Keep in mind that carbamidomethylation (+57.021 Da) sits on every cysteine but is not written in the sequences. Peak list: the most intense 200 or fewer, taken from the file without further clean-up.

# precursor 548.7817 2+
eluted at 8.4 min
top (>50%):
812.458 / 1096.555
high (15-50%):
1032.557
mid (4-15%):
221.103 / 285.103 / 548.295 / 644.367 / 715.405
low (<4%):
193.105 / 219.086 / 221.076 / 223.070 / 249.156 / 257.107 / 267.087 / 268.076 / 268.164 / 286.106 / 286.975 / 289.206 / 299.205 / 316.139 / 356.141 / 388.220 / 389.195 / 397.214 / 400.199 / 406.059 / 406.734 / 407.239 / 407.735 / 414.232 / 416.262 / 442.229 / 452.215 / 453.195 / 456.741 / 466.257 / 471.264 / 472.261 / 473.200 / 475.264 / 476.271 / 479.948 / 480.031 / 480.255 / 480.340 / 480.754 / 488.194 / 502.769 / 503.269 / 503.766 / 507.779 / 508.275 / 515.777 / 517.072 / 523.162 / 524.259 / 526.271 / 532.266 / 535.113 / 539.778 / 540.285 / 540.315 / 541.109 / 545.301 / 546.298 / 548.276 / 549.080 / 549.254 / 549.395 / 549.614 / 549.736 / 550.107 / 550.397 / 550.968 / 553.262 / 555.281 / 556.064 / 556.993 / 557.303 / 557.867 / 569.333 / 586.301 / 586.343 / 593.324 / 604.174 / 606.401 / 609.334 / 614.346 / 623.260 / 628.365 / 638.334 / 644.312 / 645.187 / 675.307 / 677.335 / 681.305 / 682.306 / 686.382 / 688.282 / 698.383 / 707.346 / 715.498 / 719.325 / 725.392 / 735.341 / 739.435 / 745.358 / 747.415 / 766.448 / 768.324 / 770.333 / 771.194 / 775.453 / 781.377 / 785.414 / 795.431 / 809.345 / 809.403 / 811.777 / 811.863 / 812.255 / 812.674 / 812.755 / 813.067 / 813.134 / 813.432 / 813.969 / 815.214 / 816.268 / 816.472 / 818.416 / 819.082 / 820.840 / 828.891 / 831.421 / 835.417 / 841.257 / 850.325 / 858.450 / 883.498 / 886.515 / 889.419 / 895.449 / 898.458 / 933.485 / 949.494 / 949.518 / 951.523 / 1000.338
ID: M[Oxidation]HPAVEQIR [high]
Elemental formula: C46H77N15O14S
Theoretical neutral mass: 1095.5495 Da
Precursor error: -0.6 ppm
Share of listed intensity explained: 68%
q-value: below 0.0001
Source protein: KH domain protein (Amuc_1820, B2UN27)
Peak assignments: 812.458 y7, 1096.555 precursor, 715.405 y6, 285.103 b2, 221.103 b2-CH4SO, 644.367 y5, 545.301 y4, 795.431 y7-NH3, 406.734 y7²⁺, 416.262 y3, 475.264 y8²⁺, 389.195 b4-CH4SO, 949.518 y8, 268.164 internal PAV, 539.778 precursor-H2O²⁺, 267.087 b2-H2O, 257.107 a2, 466.257 y8-H2O²⁺, 681.305 b6, 858.450 b8-CH4SO, 698.383 y6-NH3, 745.358 b7-CH4SO, 682.306 b6+i, 453.195 b4, 809.345 b7

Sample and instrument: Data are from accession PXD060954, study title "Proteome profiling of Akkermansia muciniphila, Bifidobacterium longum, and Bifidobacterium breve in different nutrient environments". Derived from Akkermansia muciniphila ATCC BAA-835. Experimental condition: strain: ATCC BAA-835; treatment: monoculture; medium: BHI base medium; material: cell pellet; time: 24 h. Digestion enzyme: trypsin. Instrument | timsTOF Pro.